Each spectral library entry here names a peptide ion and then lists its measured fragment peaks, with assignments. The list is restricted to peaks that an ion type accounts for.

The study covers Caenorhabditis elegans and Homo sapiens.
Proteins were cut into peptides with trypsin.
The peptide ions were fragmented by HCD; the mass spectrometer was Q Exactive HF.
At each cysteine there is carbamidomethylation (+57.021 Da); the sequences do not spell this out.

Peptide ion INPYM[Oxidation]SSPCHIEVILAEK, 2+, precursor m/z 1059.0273
147.113 = 55 [y1]
228.135 = 100 [b2]
258.144 = 52 [y2-H2O]
276.156 = 56 [y2]
347.193 = 97 [y3]
375.165 = 18 [int NPY]
408.159 = 87 [int PYM[Oxidation]]
460.277 = 86 [y4]
495.194 = 15 [int PYM[Oxidation]S]
573.365 = 50 [y5]
637.274 = 20 [int PCHIE]
672.429 = 15 [y6]
736.344 = 30 [int PCHIEV]
772.849 = 32 [b13 2+]
801.469 = 29 [y7]
815.401 = 17 [y14 2+]
913.460 = 64 [y16-CH4SO 2+]
913.965 = 81 [y16-CH4SO 2+ M+1]
945.466 = 54 [y16 2+]
1027.025 = 15 [prec-CH4SO 2+]
1308.700 = 96 [y11]
1395.721 = 19 [y12]
1482.763 = 41 [y13]
1516.696 = 17 [a13]
1544.693 = 16 [b13]
1565.809 = 17 [y14-CH4SO]
Confidence: 99%